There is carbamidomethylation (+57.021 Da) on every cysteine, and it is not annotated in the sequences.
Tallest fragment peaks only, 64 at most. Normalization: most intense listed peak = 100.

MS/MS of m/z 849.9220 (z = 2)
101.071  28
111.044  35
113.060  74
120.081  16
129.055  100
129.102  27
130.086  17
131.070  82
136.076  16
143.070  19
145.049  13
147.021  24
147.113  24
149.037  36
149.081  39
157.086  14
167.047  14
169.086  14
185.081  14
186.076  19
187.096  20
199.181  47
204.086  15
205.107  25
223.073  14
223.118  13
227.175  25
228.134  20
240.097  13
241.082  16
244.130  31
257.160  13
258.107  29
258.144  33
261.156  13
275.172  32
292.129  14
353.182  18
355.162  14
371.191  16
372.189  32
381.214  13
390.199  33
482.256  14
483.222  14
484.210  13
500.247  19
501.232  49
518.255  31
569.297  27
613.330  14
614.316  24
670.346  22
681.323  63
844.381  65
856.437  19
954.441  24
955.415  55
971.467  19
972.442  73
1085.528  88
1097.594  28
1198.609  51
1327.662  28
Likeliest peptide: SGVQQ[+0.9840]LIQYYQDQK, 98%
Monoisotopic mass: 1697.8261 Da | Share of listed intensity explained: 56% | Backbone bonds with an ion: 11 of 13 | Measured neutral mass: 1697.829 Da | Stretches of unproven order: S1-V3
Assigned peaks: imm. Q 101.071, y1-18 129.102, y1-17 130.086, imm. Y 136.076, y1 147.113, int LI-28 199.181, int LI 227.175, int VQ 228.134, b3 244.130, y2-18 257.160, int QQ[+0.9840] 258.107, y2-17 258.144, y2 275.172, int QY 292.129, b4-17 355.162, int QQ[+0.9840]L 371.191, b4 372.189, y3 390.199, b5-18 483.222, b5-17 484.210, y4-18 500.247, b5 501.232, y4 518.255, b6 614.316, y5 681.323, y6 844.381, y7-18 954.441, y7-17 955.415, y7 972.442, y8 1085.528, y9 1198.609, y10 1327.662

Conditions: Sample from Homo sapiens. Sample details: material: high density lipoprotein (HDL) particles; clinical group: chronic heart failure, NYHA class IIIb; fraction: SCX salt step 50 mM; method: 2D SCX/RP LC-MS/MS, Q Exactive. Proteolysis was carried out with trypsin. Fragmentation was done with HCD.